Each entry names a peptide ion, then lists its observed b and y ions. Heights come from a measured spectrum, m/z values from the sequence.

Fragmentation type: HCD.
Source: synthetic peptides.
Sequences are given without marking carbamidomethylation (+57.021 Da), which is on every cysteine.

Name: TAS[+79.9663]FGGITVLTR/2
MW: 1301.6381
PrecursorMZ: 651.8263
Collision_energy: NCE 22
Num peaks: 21
173.092 36 b2
175.119 11 y1
276.167 20 y2
340.090 19 b3
389.251 47 y3
482.285 2 y9^2+
487.159 2 b4
488.319 21 y4
544.180 8 b5
565.784 14 y10^2+
589.367 81 y5
601.302 3 y11^2+
702.451 17 y6
714.286 4 b7
759.472 45 y7
816.494 100 y8
914.402 4 b9
963.562 34 y9
1027.486 3 b10
1128.534 2 b11
1130.561 34 y10

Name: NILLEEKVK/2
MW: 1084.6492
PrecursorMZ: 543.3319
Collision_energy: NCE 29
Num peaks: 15
147.113 10 y1
228.134 48 b2
246.181 3 y2
341.218 19 b3
374.276 5 y3
429.768 10 y7^2+
454.302 3 b4
486.310 5 y8^2+
503.319 7 y4
583.345 1 b5
632.361 20 y5
745.445 48 y6
840.483 5 b7
858.529 100 y7
939.551 3 b8

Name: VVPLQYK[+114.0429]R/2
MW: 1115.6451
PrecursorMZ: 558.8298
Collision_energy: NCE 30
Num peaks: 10
175.119 2 y1
199.144 8 b2
411.235 2 y5^2+
417.257 2 y2
459.761 100 y6^2+
509.296 2 y7^2+
580.320 10 y3
708.379 25 y4
821.463 10 y5
918.516 39 y6

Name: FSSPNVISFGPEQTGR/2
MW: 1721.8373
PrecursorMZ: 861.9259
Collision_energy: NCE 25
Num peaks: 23
175.119 1 y1
232.140 4 y2
235.108 1 b2
322.140 1 b3
333.188 5 y3
461.247 4 y4
533.235 3 b5
632.304 23 b6
687.342 18 y6
701.360 86 y13^2+
744.363 54 y7
744.876 36 y14^2+
745.388 54 b7
788.392 2 y15^2+
832.420 6 b8
891.432 27 y8
978.464 100 y9
979.488 37 b9
1036.510 3 b10
1091.548 63 y10
1190.616 7 y11
1304.659 3 y12
1401.712 5 y13

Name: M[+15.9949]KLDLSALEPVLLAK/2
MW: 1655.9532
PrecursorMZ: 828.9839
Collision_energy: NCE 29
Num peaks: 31
147.113 20 y1
218.150 29 y2
276.138 76 b2
331.234 35 y3
385.245 2 y7^2+
389.222 64 b3
444.318 22 y4
504.249 44 b4
557.794 16 b10^2+
607.328 13 b11^2+
617.333 36 b5
640.439 73 y6
663.871 11 b12^2+
691.419 2 y13^2+
704.365 16 b6
720.413 4 b13^2+
755.466 15 y14^2+
769.482 31 y7
775.402 18 b7
882.566 36 y8
888.486 18 b8
953.603 47 y9
1017.529 40 b9
1040.635 100 y10
1153.719 35 y11
1213.650 15 b11
1268.746 78 y12
1326.734 11 b12
1381.830 56 y13
1439.818 7 b13
1510.855 2 b14

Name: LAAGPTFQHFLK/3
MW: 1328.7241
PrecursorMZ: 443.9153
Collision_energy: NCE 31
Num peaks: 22
147.113 58 y1
185.128 86 b2
256.166 4 b3
260.197 32 y2
272.666 1 y4^2+
313.187 3 b4
407.265 34 y3
410.229 5 y6^2+
460.753 11 y7^2+
509.279 100 y8^2+
537.790 78 y9^2+
544.324 42 y4
573.309 22 y10^2+
592.317 2 b11^2+
608.827 7 y11^2+
672.383 26 y5
819.451 64 y6
920.499 58 y7
1017.552 16 y8
1070.542 4 b10
1074.573 13 y9
1145.610 2 y10